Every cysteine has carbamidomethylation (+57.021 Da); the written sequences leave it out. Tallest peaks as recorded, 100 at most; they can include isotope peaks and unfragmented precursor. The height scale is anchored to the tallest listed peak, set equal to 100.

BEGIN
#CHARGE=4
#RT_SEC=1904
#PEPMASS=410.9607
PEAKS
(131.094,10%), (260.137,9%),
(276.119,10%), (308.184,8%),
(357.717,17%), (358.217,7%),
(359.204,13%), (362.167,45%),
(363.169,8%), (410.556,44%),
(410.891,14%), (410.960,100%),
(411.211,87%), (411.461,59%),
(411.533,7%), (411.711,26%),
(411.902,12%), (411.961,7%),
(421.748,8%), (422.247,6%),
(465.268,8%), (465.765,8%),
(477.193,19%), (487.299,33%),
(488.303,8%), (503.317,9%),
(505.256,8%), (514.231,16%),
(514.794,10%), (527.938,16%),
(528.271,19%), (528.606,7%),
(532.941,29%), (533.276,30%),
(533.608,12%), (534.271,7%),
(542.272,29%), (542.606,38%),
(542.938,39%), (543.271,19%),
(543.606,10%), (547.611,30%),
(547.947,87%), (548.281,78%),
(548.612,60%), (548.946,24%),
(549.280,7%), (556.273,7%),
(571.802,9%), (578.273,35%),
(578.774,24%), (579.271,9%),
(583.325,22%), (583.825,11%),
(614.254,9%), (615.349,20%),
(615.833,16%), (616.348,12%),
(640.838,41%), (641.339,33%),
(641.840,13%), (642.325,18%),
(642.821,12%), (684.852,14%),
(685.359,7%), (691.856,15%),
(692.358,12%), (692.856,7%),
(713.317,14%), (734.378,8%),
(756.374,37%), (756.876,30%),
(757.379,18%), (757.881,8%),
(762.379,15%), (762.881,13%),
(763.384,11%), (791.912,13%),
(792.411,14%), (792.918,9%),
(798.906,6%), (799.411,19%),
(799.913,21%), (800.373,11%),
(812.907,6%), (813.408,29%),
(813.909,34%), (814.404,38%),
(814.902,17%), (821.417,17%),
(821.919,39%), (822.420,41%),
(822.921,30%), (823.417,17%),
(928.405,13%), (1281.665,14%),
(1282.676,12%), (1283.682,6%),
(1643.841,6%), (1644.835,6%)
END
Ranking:
1. TNEDHVSQVQKVEK, 0.99
Molecular formula: C68H113N21O26
Precursor error: -1.7 ppm
Share of listed intensity explained: 47%
Bond coverage: 12 of 13
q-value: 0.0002
Order not shown by the fragments: N2-E3
Peaks accounted for:
  131.094 z1
  260.137 z2
  308.184 z5^2
  357.717 z6^2
  358.217 z6^2+i
  359.204 z3
  362.167 c3
  363.169 c3+i
  410.960 prec^4
  411.211 prec^4+i
  411.461 prec^4+2i
  411.711 prec^4+3i
  421.748 z7^2
  422.247 z7^2+i
  465.268 z8^2
  465.765 z8^2+i
  477.193 c4
  487.299 z4
  488.303 z4+i
  503.317 y4
  514.794 z9^2
  547.611 prec^3
  578.273 c10^2
  578.774 c10^2+i
  579.271 c10^2+2i
  583.325 z10^2
  583.825 z10^2+i
  614.254 c5
  615.349 z5
  616.348 z5+i
  640.838 z11^2
  641.339 z11^2+i
  641.840 z11^2+2i
  642.325 c11^2
  642.821 c11^2+i
  691.856 c12^2
  692.358 c12^2+i
  692.856 c12^2+2i
  713.317 c6
  756.374 c13^2
  756.876 c13^2+i
  757.379 c13^2+2i
  757.881 c13^2+3i
  762.379 z13^2
  762.881 z13^2+i
  763.384 z13^2+2i
  928.405 c8

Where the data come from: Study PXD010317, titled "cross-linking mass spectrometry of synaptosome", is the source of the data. This one is from Mus musculus. The sample: run type: fraction series; strain: C57BL/6; material: hippocampus; extract: synaptosome fraction; treatment: DSSO cross-linking; fraction: SCX fraction 18. Digested with trypsin. The instrument was LTQ Orbitrap Elite, and the fragmentation method was ETD.